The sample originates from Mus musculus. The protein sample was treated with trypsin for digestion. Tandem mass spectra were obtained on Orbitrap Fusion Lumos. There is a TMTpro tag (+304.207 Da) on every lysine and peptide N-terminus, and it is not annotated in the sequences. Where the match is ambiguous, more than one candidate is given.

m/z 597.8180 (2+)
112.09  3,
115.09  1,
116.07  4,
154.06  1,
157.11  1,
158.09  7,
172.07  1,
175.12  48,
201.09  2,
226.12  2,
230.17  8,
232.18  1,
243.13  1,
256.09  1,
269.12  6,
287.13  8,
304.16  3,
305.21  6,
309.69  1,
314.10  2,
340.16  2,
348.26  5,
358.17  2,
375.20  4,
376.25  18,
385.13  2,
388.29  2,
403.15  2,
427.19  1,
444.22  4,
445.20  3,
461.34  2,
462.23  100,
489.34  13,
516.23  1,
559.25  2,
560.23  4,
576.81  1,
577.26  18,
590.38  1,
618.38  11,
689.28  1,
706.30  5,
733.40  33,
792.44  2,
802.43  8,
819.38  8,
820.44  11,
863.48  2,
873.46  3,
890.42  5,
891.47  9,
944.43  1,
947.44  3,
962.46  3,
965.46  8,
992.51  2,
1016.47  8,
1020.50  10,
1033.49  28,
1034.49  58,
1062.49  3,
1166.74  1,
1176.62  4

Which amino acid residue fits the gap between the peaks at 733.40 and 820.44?
The gap equals 87.04 and corresponds to serine (S), which has a residue mass of 87.03.

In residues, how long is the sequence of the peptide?
Number of residues: 8.

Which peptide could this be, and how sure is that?
AIEDSAER
Assignment confidence: secure, 99%
Alternative assignments: n/a

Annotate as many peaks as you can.
- 175.12: y1
- 304.16: y2
- 375.20: y3
- 462.23: y4
- 577.26: y5
- 706.30: y6
- 819.38: y7
- 376.25: b1
- 489.34: b2
- 618.38: b3
- 733.40: b4
- 820.44: b5
- 891.47: b6
- 157.11: y1-18
- 158.09: y1-17
- 287.13: y2-17
- 358.17: y3-17
- 444.22: y4-18
- 445.20: y4-17
- 559.25: y5-18
- 560.23: y5-17
- 689.28: y6-17
- 802.43: b5-18
- 873.46: b6-18
- 348.26: a1
- 461.34: a2
- 590.38: a3
- 792.44: a5
- 863.48: a6
- 201.09: int AE
- 243.13: int IE
- 403.15: int EDSA
- 112.09: imm. R-17
- 305.21: whole tag